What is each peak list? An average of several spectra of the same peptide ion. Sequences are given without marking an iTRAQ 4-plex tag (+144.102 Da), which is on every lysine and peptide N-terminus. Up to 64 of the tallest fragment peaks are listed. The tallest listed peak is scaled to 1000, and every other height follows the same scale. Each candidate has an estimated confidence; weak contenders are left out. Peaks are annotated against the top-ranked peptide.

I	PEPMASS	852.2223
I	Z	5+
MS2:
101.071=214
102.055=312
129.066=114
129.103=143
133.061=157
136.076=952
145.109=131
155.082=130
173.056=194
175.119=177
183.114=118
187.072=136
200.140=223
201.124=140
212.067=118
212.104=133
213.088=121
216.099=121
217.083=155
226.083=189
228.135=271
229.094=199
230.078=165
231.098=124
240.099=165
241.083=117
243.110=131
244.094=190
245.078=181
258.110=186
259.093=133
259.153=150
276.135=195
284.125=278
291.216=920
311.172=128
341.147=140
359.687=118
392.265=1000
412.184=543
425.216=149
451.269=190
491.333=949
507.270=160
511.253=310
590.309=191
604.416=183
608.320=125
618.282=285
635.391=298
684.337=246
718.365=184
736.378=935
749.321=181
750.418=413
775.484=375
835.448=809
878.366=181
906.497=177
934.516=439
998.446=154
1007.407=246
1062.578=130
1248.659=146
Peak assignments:
* 101.071 = Q immonium
* 102.055 = E immonium
* 145.109 = whole tag
* 259.153 = b1
* 284.125 = internal PGE
* 291.216 = y1
* 392.265 = y2
* 412.184 = internal PGEQ
* 491.333 = y3
* 507.270 = b3
* 511.253 = internal PGEQV
* 590.309 = b4-H2O
* 604.416 = y4
* 608.320 = b4
* 718.365 = b5-H2O
* 736.378 = b5
* 775.484 = y6
* 835.448 = b6
* 934.516 = b7
* 1062.578 = b8
* 1248.659 = y10
Suggested sequence: NTFTQVVQGNEFQNIPGEQVTEEQFTDEQGNIVTK 90%
Formula: C179[13C]6H286N48[15N]2O65
Cleavages seen: 13 of 34
Stretches of unproven order: T2-F3, G9-F25, T26-Q29, G30-N31

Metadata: The biological source of the sample is Plasmodium falciparum. Fragmentation was done with HCD.